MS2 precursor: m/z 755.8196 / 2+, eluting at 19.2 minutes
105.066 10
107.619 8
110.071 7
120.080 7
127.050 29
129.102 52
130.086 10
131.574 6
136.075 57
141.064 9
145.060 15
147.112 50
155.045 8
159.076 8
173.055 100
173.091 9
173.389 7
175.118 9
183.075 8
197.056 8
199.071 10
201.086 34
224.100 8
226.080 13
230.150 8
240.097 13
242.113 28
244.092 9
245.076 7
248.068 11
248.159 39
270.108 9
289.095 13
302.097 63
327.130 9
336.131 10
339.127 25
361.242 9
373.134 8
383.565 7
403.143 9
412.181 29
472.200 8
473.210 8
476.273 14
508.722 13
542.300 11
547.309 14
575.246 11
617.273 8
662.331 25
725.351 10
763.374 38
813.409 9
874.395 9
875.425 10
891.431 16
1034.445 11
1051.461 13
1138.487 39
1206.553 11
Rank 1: GDEASC(cam)QTDADLTK
Assignment confidence: almost certain
Modified residues: carbamidomethylation on C6 | Formula: C58H95N17O28S | Monoisotopic mass: 1509.6253 Da | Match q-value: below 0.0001 | Protein: 60S ribosomal protein L3 (PHATR_13361, B5Y405) | Taxon: Phaeodactylum tricornutum | Precursor neutral mass: 1509.625 Da | Residues whose order the peaks leave open: G1-D2
Labelled peaks:
105.066 10 ?
107.619 8 ?
110.071 7 ?
120.080 7 ?
127.050 29 ?
129.102 52 y(1)-H2O
130.086 10 y(1)-NH3
131.574 6 ?
136.075 57 ?
141.064 9 internal AS-H2O
145.060 15 a(2)
147.112 50 y(1)
155.045 8 b(2)-H2O
159.076 8 internal AS
173.055 100 b(2)
173.091 9 internal EA-CO
173.389 7 ?
175.118 9 ?
183.075 8 internal EA-H2O
197.056 8 ?
199.071 10 ?
201.086 34 internal EA
224.100 8 ?
226.080 13 ?
230.150 8 y(2)-H2O
240.097 13 ?
242.113 28 ?
244.092 9 ?
245.076 7 internal DE
248.068 11 internal SC(cam)
248.159 39 y(2)
270.108 9 ?
289.095 13 internal C(cam)Q
302.097 63 b(3)
327.130 9 ?
336.131 10 ?
339.127 25 ?
361.242 9 y(3)
373.134 8 b(4)
383.565 7 ?
403.143 9 internal DEAS
412.181 29 ?
472.200 8 ?
473.210 8 ?
476.273 14 y(4)
508.722 13 ?
542.300 11 ?
547.309 14 y(5)
575.246 11 ?
617.273 8 ?
662.331 25 y(6)
725.351 10 ?
763.374 38 y(7)
813.409 9 ?
874.395 9 y(8)-NH3
875.425 10 ?
891.431 16 y(8)
1034.445 11 y(9)-NH3
1051.461 13 y(9)
1138.487 39 y(10)
1206.553 11 ?

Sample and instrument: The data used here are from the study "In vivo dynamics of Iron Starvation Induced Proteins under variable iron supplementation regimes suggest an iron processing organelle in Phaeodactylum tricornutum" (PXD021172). organism=Phaeodactylum tricornutum. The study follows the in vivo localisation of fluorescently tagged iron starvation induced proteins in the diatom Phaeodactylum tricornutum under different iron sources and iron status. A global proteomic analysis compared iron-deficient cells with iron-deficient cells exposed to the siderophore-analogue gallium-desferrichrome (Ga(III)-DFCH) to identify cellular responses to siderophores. The enzyme used for digestion was trypsin. The instrument was Q Exactive Plus.